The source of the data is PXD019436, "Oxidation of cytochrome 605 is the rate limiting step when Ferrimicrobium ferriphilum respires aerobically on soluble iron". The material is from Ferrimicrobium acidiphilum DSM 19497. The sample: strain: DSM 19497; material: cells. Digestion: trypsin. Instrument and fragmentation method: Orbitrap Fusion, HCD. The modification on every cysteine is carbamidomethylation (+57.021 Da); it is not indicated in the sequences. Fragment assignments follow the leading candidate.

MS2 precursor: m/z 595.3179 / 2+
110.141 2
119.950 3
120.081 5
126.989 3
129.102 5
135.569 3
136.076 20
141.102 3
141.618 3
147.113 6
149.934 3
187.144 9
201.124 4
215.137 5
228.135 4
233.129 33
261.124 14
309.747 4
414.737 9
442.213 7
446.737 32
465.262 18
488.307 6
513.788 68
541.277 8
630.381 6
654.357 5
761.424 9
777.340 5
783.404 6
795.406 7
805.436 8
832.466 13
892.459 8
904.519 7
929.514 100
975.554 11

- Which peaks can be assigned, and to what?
  147.113 is y1+ +K, 488.307 is y4+ +VLE, 630.381 is y6+ +AA, 761.424 is y7+ +M, 832.466 is y8+ +A, 929.514 is y9+ +P, 465.262 is y9++, 513.788 is y10++ +P, 261.124 is b2+ +YP, 129.102 is y1-H2O+, 233.129 is a2+, 442.213 is int(PAMAA), 541.277 is int(PAMAAV), 136.076 is imm. Y

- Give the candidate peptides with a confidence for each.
  YPPAMAAVLEK
Confidence: high

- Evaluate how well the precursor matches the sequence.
  By calculation the m/z is 595.3179, which means an error of 0.0 ppm.

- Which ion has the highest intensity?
  The peak at m/z 929.514 comes from y9+, that is, the last 9 residues (PAMAAVLEK), charge 1+.

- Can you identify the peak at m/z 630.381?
  The peak at m/z 630.381 comes from y6+, that is, the last 6 residues (AAVLEK), charge 1+.